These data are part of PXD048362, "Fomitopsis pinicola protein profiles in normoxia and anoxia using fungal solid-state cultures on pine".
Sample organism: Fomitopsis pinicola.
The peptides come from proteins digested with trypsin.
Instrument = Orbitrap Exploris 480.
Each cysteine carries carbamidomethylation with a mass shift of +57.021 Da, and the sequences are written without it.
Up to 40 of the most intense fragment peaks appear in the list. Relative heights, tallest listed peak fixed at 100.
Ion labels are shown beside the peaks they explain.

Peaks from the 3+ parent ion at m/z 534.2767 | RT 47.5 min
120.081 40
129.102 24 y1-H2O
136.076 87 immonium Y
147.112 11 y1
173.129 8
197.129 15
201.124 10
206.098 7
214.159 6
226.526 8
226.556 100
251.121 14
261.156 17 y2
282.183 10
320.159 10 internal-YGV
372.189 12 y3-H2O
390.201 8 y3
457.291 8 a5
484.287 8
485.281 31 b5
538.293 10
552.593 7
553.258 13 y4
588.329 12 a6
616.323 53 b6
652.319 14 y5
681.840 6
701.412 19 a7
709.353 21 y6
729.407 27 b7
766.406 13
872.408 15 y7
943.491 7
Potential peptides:
#1 RGGTIMIYGVYENK: very high, 99%
Modified residues: none
Calculated mass: 1599.8079 Da
Share of listed intensity explained: 59%
Bond coverage: 9 of 13
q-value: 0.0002
Neutral mass: 1599.808 Da